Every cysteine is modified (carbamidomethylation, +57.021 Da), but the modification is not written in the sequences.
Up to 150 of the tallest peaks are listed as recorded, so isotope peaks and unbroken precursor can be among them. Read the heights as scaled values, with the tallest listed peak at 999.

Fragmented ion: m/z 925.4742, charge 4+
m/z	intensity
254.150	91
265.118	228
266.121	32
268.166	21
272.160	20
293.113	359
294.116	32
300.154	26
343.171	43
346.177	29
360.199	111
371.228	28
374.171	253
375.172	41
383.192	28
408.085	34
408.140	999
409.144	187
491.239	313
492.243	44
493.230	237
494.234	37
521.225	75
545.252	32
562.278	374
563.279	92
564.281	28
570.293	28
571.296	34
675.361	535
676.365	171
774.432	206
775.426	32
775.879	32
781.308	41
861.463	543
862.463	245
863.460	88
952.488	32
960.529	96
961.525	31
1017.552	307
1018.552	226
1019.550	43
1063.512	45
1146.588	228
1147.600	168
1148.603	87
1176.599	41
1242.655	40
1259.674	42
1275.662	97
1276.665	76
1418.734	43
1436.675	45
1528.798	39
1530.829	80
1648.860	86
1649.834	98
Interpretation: YEDIPEFPVSTVEGHAGQLVLGTLEGVSVIAMQGR - fairly confident, 90%
Elemental formula: C164H260N42O53S
Matched intensity: 89%
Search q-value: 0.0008
Protein: Purine nucleoside phosphorylase 1 (punA, P46354)
Peak annotations: 254.15 -> LGT-H2O internal, 265.12 -> a2, 266.12 -> a2 isotope, 272.16 -> LGT internal, 293.11 -> b2, 294.12 -> b2 isotope, 300.15 -> LEG internal, 343.17 -> y3-NH3, 360.20 -> y3, 371.23 -> VLGT internal, 374.17 -> PEF internal, 375.17 -> PEF internal isotope, 408.14 -> b3, 409.14 -> b3 isotope, 491.24 -> y4, 492.24 -> y4 isotope, 493.23 -> a4, 494.23 -> a4 isotope, 521.23 -> b4, 545.25 -> y5-NH3, 562.28 -> y5, 563.28 -> y5 isotope, 564.28 -> y5 2nd isotope, 570.29 -> PEFPV internal, 675.36 -> y6, 676.37 -> y6 isotope, 774.43 -> y7, 861.46 -> y8, 862.46 -> y8 isotope, 863.46 -> y8 2nd isotope, 960.53 -> y9, 961.53 -> y9 isotope, 1017.55 -> y10, 1018.55 -> y10 isotope, 1019.55 -> y10 2nd isotope, 1146.59 -> y11, 1147.60 -> y11 isotope, 1148.60 -> y11 2nd isotope, 1242.66 -> y12-NH3, 1259.67 -> y12, 1530.83 -> y15

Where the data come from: The sample material stems from Bacillus subtilis. Experimental condition: extract: phosphopeptide enrichment. The peptides come from proteins digested with trypsin. Source instrument: TripleTOF 5600.